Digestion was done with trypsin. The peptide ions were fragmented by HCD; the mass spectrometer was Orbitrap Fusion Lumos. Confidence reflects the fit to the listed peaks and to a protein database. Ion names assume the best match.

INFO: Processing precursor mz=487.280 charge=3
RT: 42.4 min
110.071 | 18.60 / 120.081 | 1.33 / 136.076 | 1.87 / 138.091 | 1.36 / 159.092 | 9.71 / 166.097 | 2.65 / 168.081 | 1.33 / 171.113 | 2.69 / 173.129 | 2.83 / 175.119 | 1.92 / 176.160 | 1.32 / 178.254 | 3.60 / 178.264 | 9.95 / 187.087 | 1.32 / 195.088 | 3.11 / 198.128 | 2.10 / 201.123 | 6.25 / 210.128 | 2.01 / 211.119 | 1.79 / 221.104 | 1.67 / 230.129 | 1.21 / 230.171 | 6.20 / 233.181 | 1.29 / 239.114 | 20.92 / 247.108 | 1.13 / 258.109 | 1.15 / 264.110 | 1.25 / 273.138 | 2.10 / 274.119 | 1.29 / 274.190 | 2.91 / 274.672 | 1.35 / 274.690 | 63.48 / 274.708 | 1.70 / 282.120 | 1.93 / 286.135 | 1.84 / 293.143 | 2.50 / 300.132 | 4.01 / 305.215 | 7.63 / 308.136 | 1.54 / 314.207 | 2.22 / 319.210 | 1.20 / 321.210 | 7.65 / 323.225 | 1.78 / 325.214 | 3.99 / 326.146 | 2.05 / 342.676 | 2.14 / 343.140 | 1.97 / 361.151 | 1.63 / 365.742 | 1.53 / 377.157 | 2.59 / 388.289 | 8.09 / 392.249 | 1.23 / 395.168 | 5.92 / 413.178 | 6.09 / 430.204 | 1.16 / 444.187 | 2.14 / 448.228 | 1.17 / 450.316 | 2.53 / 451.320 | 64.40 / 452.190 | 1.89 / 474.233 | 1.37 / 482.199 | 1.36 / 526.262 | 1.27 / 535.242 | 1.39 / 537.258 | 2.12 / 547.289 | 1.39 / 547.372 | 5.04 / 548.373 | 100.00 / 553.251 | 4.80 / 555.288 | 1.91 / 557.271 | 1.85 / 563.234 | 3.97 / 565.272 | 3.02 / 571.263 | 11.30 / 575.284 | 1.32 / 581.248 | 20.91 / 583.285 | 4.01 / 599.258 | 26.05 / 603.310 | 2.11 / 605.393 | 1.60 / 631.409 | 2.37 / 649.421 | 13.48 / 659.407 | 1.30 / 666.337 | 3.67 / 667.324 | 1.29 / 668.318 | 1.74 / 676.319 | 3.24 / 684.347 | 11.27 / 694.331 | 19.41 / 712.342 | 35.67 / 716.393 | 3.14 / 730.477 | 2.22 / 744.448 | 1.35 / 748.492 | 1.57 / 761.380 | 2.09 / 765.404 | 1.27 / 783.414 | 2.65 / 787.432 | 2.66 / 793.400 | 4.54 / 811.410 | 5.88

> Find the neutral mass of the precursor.
1458.818 Da, i.e. (m/z − 1.00728) × 3.

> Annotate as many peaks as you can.
* 451.320 = y1
* 548.373 = y2
* 274.690 = y2++
* 649.421 = y3
* 325.214 = y3++
* 748.492 = y4
* 239.114 = b2
* 326.146 = b3
* 413.178 = b4
* 599.258 = b5
* 300.132 = b5++
* 712.342 = b6
* 811.410 = b7
* 631.409 = y3-H2O
* 730.477 = y4-H2O
* 365.742 = y4-H2O++
* 221.104 = b2-H2O
* 308.136 = b3-H2O
* 395.168 = b4-H2O
* 581.248 = b5-H2O
* 694.331 = b6-H2O
* 793.400 = b7-H2O
* 211.119 = a2
* 571.263 = a5
* 684.347 = a6
* 783.414 = a7
* 173.129 = int. VT-CO
* 201.123 = int. VT
* 274.119 = int. SW
* 314.207 = int. LVT
* 343.140 = int. SSW-H2O
* 361.151 = int. SSW
* 474.233 = int. SSWL
* 110.071 = immonium H
* 159.092 = immonium W
* 305.215 = tag ion

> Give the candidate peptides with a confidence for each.
HTSSWLVTPK[TMTpro] (confidence 99%)